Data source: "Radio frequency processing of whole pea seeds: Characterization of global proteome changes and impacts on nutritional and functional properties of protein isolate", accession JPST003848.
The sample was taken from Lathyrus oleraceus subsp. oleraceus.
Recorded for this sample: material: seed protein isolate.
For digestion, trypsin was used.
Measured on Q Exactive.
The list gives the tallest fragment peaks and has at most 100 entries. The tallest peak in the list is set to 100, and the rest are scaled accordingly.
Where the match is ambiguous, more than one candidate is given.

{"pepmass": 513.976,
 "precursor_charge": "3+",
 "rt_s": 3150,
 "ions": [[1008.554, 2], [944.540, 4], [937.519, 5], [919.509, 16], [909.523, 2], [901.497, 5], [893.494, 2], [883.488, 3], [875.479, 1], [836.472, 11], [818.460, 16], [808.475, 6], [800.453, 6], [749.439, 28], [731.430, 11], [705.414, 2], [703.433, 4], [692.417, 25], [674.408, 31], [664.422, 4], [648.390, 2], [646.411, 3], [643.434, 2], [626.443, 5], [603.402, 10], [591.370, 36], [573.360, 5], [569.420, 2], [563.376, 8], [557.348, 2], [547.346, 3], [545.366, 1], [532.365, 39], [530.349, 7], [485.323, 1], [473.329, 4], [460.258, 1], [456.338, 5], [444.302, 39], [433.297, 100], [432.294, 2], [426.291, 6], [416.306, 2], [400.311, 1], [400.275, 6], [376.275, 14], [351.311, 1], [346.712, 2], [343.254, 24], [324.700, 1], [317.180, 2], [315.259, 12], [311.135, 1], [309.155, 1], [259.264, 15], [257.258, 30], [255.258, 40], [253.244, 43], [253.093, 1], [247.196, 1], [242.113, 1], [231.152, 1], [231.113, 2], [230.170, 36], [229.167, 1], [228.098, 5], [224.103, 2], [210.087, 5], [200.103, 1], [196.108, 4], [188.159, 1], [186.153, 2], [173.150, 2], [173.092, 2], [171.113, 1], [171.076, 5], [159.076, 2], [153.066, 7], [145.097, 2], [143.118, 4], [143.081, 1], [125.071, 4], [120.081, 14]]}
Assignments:
- y1, 376.275
- y2, 433.297
- y3, 532.365
- y4, 603.402
- b1, 343.254
- b2, 444.302
- b3, 591.370
- b4, 692.417
- b5, 749.439
- b6, 836.472
- b7, 937.519
- b8, 1008.554
- b2-18, 426.291
- b3-18, 573.360
- b4-18, 674.408
- b5-18, 731.430
- b6-18, 818.460
- b7-18, 919.509
- a1, 315.259
- a2, 416.306
- a3, 563.376
- a4, 664.422
- a6, 808.475
- a7, 909.523
- int. AV-28, 143.118
- int. TA-28, 145.097
- int. TG, 159.076
- int. AV, 171.113
- int. TA, 173.092
- Imm-F, 120.081
- cleaved tag, 230.170
First choice: [+229.1629]-ITFTGSTAVGK[+229.1629] (firm)
Modifications: a TMT 6/10/11-plex tag on the N-terminus and a TMT 6/10/11-plex tag on K11
Calculated mass: 1538.9074 Da
Intensity explained: 66%
Backbone bonds with an ion: 10 of 10
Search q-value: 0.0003
Organism: Pisum sativum